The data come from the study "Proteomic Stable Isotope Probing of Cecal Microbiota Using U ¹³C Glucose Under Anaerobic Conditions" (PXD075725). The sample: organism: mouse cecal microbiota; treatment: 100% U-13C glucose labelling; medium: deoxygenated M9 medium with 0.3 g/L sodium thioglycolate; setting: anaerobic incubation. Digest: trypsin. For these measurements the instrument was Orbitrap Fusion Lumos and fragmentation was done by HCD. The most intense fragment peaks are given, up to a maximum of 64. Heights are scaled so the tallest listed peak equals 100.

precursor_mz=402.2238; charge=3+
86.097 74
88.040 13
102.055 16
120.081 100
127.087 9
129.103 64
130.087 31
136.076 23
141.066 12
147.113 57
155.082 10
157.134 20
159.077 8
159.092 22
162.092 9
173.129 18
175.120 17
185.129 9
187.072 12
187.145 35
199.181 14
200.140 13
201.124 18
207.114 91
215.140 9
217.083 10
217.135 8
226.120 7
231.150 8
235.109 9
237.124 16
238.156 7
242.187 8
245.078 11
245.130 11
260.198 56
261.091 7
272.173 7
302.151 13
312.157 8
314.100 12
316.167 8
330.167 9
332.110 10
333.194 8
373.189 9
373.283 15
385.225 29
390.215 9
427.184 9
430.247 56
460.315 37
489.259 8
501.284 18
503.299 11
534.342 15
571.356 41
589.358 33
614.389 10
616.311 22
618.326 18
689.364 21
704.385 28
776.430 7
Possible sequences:
  KGPFADESLLK [99%]
Modifications: none
Molecular formula: C55H89N13O17
Calculated mass: 1203.6499 Da
Backbone bonds with an ion: 7 of 10
Measured neutral mass: 1203.650 Da
Assigned peaks: [(147.113, "y1"), (260.198, "y2"), (373.283, "y3"), (187.145, "y3²⁺"), (460.315, "y4"), (589.358, "y5"), (704.385, "y6"), (430.247, "b4"), (501.284, "b5"), (616.311, "b6"), (129.103, "y1-H2O"), (130.087, "y1-NH3"), (242.187, "y2-H2O"), (207.114, "b4-NH3²⁺"), (127.087, "GP-CO internal"), (155.082, "GP internal"), (159.077, "AD-CO internal"), (173.129, "SL-CO internal"), (187.072, "AD internal"), (201.124, "SL internal"), (217.083, "ES internal"), (217.135, "PF-CO internal"), (245.078, "DE internal"), (245.130, "PF internal"), (302.151, "GPF internal"), (312.157, "ESL-H2O internal"), (314.100, "DES-H2O internal"), (316.167, "PFA internal"), (330.167, "ESL internal"), (332.110, "DES internal"), (373.189, "GPFA internal"), (86.097, "imm L/I"), (88.040, "imm D"), (102.055, "imm E"), (120.081, "imm F")]